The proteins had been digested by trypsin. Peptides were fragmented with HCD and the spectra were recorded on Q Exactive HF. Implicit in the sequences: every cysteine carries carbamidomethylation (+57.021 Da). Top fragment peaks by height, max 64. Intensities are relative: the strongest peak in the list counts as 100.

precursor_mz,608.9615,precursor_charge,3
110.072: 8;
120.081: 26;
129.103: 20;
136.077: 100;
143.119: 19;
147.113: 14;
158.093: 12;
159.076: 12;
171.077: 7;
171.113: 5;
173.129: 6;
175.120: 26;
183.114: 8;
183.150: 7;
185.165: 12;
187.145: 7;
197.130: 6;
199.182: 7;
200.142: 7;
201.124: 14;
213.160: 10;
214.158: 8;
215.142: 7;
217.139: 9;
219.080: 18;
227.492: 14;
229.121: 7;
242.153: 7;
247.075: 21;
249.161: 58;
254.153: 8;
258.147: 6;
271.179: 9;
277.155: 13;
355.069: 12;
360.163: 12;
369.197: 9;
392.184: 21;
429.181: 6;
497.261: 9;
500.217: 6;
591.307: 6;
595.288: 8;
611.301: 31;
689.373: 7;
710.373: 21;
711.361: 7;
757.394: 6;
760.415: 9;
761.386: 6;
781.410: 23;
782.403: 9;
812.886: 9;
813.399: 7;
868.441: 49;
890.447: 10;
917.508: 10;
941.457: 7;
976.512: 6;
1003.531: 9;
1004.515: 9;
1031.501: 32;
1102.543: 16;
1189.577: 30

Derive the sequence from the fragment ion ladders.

Neutral precursor mass: 1823.863 Da, from m/z 608.9615 at charge 3+.

Beginning at water plus a proton (19.018), read the y ions from the C-terminus:
y1 175.120: +156.102 = R
y3 369.197: +194.077 = a gap that may be G + H (this step gives no order)
y4 497.261: +128.064 = Q
y5 611.301: +114.040 = N
y6 710.373: +99.072 = V
y7 781.410: +71.037 = A
y8 868.441: +87.031 = S
y9 1031.501: +163.060 = Y
y10 1102.543: +71.042 = A
y11 1189.577: +87.034 = S
Gap between the last y ion and the whole peptide (MH+): 635.29 = an unresolved gap

Stepping through the b ions from the N-terminus, beginning from a proton (1.007):
b2 277.155: +276.148 = a gap that may be L/I + Y (this step gives no order)
b3 392.184: +115.029 = D

Across the two ladders, b 392.184 to the complement of y 1189.577: 244.12 = a gap that may be F + P, or L/I + M (this step gives no order)

Putting the steps together: [276.148 Da]D[244.12 Da]SAYSAVNQ[194.077 Da]R. This is not a full sequence.

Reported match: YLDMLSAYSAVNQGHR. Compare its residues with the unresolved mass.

276.148: YL, 276.147 by calculation
244.12: ML, 244.125 by calculation
194.077: GH, 194.080 by calculation
Peptide mass: 1823.862 Da (calculated).

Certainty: 0.99
Fragment annotation: 136.077 (Y immonium) | 249.161 (a2+) | 868.441 (y8+) | 1031.501 (y9+) | 611.301 (y5+) | 1189.577 (y11+) | 175.120 (y1+) | 781.410 (y7+) | 247.075 (int(DM)) | 392.184 (b3+) | 710.373 (y6+) | 143.119 (int(AV-CO)) | 219.080 (int(DM-CO)) | 1102.543 (y10+) | 201.124 (int(LS)) | 277.155 (b2+) | 158.093 (y1-NH3+) | 360.163 (int(LDM)) | 159.076 (int(SA)) | 497.261 (y4+) | 369.197 (y3+) | 110.072 (H immonium) | 595.288 (y11++) | 183.114 (int(LS-H2O)) | 229.121 (int(LD)) | 173.129 (int(LS-CO)) | 258.147 (int(SAV)) | 171.113 (int(AV))